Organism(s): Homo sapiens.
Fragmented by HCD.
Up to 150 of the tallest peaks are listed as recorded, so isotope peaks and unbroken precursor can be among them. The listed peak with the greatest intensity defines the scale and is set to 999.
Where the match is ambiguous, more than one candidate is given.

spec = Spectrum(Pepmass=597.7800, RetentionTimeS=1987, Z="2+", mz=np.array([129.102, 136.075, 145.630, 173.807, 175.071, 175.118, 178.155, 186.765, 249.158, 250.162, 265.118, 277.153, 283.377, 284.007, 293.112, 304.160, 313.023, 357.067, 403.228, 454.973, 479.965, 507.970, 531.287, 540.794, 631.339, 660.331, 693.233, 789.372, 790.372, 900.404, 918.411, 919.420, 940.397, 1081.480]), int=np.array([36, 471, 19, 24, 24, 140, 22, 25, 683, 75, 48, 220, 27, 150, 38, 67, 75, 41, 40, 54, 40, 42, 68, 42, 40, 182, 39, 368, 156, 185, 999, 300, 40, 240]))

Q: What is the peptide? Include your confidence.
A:
1. LYEEEQVER [high]

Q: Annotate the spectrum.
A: 136.075 imm. Y, 175.118 y1, 249.158 a2, 250.162 a2 13C, 265.118 int(YE-CO), 277.153 b2, 293.112 int(YE), 304.160 y2, 403.228 y3, 531.287 y4, 660.331 y5, 789.372 y6, 790.372 y6 13C, 900.404 y7-H2O, 918.411 y7, 919.420 y7 13C, 1081.480 y8

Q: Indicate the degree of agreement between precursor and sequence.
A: The expected m/z is 597.7855, making the error -9.2 ppm.

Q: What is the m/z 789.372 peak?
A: m/z 789.372 is due to y6, that is, the last 6 residues (EEQVER), charge 1+.